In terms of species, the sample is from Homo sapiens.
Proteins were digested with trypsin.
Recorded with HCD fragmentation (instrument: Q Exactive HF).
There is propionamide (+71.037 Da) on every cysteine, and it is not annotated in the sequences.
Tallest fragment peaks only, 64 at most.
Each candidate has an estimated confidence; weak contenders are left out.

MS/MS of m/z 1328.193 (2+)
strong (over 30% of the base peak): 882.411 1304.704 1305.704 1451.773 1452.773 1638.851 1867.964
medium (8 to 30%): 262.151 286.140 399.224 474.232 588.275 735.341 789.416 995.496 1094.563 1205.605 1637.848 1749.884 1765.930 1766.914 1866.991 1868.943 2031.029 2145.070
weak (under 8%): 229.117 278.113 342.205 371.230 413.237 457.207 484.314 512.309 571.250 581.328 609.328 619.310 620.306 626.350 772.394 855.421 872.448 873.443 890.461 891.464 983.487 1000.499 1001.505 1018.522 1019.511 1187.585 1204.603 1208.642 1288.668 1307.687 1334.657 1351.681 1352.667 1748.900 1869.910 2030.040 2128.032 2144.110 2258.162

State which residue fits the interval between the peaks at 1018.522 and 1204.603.
Gap of 186.081 observed, consistent with residue mass 186.079 for tryptophan (W).

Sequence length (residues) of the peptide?
Number of residues: 22.

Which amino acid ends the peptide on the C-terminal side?
R, that is, arginine.

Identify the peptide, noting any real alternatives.
AVDLLNYTQWFPIVIFFNPDSR, probability 99%

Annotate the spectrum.
* 229.117 = int DL
* 262.151 = y2
* 278.113 = int NY
* 286.140 = b3
* 342.205 = int DLL
* 371.230 = a4
* 399.224 = b4
* 457.207 = y4-NH3
* 474.232 = y4
* 484.314 = a5
* 512.309 = b5
* 571.250 = y5-NH3
* 588.275 = y5
* 609.328 = b6-NH3
* 626.350 = b6
* 735.341 = y6
* 772.394 = b7-NH3
* 789.416 = b7
* 872.448 = b8-H2O
* 873.443 = b8-NH3
* 882.411 = y7
* 890.461 = b8
* 891.464 = b8 isotope
* 995.496 = y8
* 1001.505 = b9-NH3
* 1018.522 = b9
* 1094.563 = y9
* 1187.585 = b10-NH3
* 1204.603 = b10
* 1205.605 = b10 isotope
* 1304.704 = y11
* 1305.704 = y11 isotope
* 1351.681 = b11
* 1451.773 = y12
* 1452.773 = y12 isotope
* 1637.848 = y13

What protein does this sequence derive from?
Tight junction protein 2 (TJP2, Q9UDY2), residues 797 to 818.

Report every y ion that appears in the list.
y2, y4, y5, y6, y7, y8, y9, y11, y12 and y13.

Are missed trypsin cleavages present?
No missed cleavages.